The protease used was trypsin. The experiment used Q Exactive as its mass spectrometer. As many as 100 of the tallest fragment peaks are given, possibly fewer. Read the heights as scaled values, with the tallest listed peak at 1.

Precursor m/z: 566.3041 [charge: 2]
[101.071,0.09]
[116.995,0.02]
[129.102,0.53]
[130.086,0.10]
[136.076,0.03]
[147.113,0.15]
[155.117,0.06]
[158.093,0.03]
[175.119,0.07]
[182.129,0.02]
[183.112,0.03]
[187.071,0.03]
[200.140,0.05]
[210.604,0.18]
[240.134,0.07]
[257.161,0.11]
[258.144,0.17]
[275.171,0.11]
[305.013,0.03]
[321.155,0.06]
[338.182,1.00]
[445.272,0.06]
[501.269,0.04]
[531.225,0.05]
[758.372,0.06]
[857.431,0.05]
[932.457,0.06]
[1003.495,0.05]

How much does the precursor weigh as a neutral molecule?
Computed: 1130.594 Da. Method: (m/z − 1.00728) × 2.

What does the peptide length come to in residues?
Its length is 11 residues.

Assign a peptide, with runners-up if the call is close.
KADSVADAVQK (secure, 99%)

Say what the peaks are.
m/z 101.07: immonium Q
m/z 129.10: y1-H2O
m/z 130.09: y1-NH3
m/z 147.11: y1
m/z 182.13: b2-H2O
m/z 183.11: b2-NH3
m/z 200.14: b2
m/z 257.16: y2-H2O
m/z 258.14: y2-NH3
m/z 275.17: y2
m/z 445.27: y4
m/z 501.27: b5
m/z 758.37: b8
m/z 857.43: b9
m/z 932.46: y9
m/z 1003.50: y10

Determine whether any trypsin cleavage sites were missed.
Count: 1. Location: after K1.

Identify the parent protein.
UPF0735 ACT domain-containing protein YszB (yszB, P21204), residues 32 to 42.